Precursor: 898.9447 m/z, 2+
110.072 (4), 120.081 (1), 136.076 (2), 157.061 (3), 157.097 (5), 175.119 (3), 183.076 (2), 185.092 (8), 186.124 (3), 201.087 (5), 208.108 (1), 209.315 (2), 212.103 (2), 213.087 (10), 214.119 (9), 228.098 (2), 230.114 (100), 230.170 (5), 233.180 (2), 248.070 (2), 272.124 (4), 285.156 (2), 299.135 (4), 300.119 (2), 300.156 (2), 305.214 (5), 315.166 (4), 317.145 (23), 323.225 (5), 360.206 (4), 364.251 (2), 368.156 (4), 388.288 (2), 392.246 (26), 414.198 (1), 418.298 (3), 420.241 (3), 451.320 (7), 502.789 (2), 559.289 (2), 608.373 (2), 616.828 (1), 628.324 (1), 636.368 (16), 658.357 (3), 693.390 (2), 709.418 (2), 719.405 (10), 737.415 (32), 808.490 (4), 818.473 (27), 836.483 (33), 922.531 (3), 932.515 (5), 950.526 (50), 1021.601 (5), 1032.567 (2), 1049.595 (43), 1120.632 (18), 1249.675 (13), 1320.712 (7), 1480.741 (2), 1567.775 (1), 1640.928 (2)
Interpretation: [+304.2071]-SPFTVNVAEAC[+57.0215]SPN, secure
PTMs: a TMTpro tag on the N-terminus and carbamidomethylation on C11
Elemental formula: C71[13C]7H122N18[15N]2O26S
Calculated mass: 1795.8735 Da
Error: +0.7 ppm
Explained intensity: 89%
Neutral mass: 1795.875 Da
Termini: one end was not made by the enzyme
Ions assigned: 230.114 -> y2, 950.526 -> b6, 1049.595 -> b7, 836.483 -> b5, 737.415 -> b4, 818.473 -> b5-H2O, 392.246 -> b1, 317.145 -> y3, 1120.632 -> b8, 636.368 -> b3, 1249.675 -> b9, 213.087 -> y2-NH3, 719.405 -> b4-H2O, 214.119 -> internal VN, 185.092 -> internal SP, 1320.712 -> b10, 157.097 -> internal SP-CO, 1021.601 -> a7, 305.214 -> intact tag, 201.087 -> internal AE, 932.515 -> b6-H2O, 808.490 -> a5, 299.135 -> y3-H2O, 272.124 -> internal AEA, 315.166 -> internal TVN, 658.357 -> internal PFTVNV, 186.124 -> internal VN-CO, 922.531 -> a6, 1032.567 -> b7-NH3, 285.156 -> internal NVA, 608.373 -> a3, 364.251 -> a1, 1480.741 -> b11, 709.418 -> a4, 248.070 -> internal C[+57.0215]S, 559.289 -> internal PFTVN, 300.156 -> internal VAE, 300.119 -> y3-NH3, 183.076 -> internal AE-H2O, 212.103 -> y2-H2O, 120.081 -> imm(F), 1567.775 -> b12, 414.198 -> internal NVAE

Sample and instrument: The sample is from Python bivittatus. The sample: material: heart ventricle tissue; mixed: pooled feeding timepoints (TMT multiplex). Proteolysis was carried out with trypsin. MS used: Q Exactive HF-X. These are deconvoluted peaks, so an ion of higher charge, the precursor included, can appear at its 1+ m/z.